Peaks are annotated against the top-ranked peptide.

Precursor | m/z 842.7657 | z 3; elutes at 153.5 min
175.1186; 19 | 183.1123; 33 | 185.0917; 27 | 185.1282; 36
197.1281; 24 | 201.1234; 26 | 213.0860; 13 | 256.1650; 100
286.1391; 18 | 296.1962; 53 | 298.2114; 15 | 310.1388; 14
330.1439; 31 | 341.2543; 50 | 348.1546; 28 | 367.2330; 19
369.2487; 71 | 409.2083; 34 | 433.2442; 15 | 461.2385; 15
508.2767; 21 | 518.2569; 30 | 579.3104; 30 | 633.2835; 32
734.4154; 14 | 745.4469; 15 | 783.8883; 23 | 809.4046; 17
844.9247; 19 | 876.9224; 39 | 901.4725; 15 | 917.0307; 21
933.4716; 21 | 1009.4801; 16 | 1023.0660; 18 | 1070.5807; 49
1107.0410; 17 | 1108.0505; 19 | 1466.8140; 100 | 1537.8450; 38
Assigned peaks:
745.4469  y6
783.8883  y14++
876.9224  y16++
933.4716  y17++
1107.0410  y20++
201.1234  b2
844.9247  y16-CH4SO++
901.4725  y17-CH4SO++
183.1123  b2-H2O
296.1962  b3-H2O
Peptide call: VTLPSYLAN[Deamidated]GGDGFQM[Oxidation]IKDELLK (fairly high, 85%); alternatively none of these (very low, 15%)
Chemical formula: C113H180N26O37S; Monoisotopic mass: 2525.2723 Da; Cleavages seen: 6 of 22; From protein: 5'-nucleotidase (Nt5e, Q61503); Organism: Mus musculus; Order taken from the database: V1-T2, P4-Y6, A8-N9, G10-I17, K18-K23

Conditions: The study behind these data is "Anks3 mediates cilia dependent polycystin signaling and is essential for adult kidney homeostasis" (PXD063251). Sample organism: Mus musculus. Sample details: strain: Pkd1 flox/flox; Pax8rtTA; TetOCre; material: primary kidney cell culture; extract: anti-Anks3 immunoprecipitate, 75 kDa gel band. Proteins were subjected to digestion with trypsin. Note that the instrument was Q Exactive Plus.